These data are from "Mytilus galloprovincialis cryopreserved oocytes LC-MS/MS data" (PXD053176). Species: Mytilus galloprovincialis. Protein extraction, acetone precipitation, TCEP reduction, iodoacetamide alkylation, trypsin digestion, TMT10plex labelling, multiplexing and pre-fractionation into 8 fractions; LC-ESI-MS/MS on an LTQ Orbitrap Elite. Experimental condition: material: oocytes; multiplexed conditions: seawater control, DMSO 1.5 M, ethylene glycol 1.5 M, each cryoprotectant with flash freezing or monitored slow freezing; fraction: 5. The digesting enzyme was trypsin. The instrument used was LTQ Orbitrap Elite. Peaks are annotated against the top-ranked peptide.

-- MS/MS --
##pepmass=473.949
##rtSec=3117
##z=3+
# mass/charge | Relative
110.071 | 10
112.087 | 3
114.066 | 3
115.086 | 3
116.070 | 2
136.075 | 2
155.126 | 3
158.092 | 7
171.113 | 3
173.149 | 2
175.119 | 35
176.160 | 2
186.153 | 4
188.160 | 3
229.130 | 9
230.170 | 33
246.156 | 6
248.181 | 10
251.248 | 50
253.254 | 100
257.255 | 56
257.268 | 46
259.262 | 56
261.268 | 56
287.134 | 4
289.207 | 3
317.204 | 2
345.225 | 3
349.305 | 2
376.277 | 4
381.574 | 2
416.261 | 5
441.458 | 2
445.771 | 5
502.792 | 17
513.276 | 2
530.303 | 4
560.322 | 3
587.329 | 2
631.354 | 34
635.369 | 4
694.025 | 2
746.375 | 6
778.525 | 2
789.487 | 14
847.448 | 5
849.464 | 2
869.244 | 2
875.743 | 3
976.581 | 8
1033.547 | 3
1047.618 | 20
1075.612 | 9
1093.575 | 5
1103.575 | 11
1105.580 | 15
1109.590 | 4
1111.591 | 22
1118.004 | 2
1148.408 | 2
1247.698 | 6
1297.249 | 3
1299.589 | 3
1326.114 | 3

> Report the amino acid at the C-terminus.
Arginine (R)

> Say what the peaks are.
- 112.087: immonium R-NH3
- 158.092: y1-NH3
- 175.119: y1
- 229.130: y2-NH3
- 230.170: intact tag
- 246.156: y2
- 287.134: int. TNA
- 289.207: a1
- 317.204: b1
- 345.225: y3
- 416.261: y4
- 445.771: b4 2+
- 502.792: b5 2+
- 513.276: y5-NH3
- 530.303: y5
- 631.354: y6
- 746.375: y7
- 789.487: b3
- 1047.618: a6
- 1075.612: b6

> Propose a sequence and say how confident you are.
[TMT6plex]-SK[TMT6plex]DTNAVAR
Match probability: 99%

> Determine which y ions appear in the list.
y1, y2, y3, y4, y5, y6 and y7.

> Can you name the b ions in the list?
b1, b3, b4, b5 and b6.

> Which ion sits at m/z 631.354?
The ion at m/z 631.354 is y6, corresponding to the last 6 residues (TNAVAR), charge 1+.

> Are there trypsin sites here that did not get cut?
missed=1; after K2.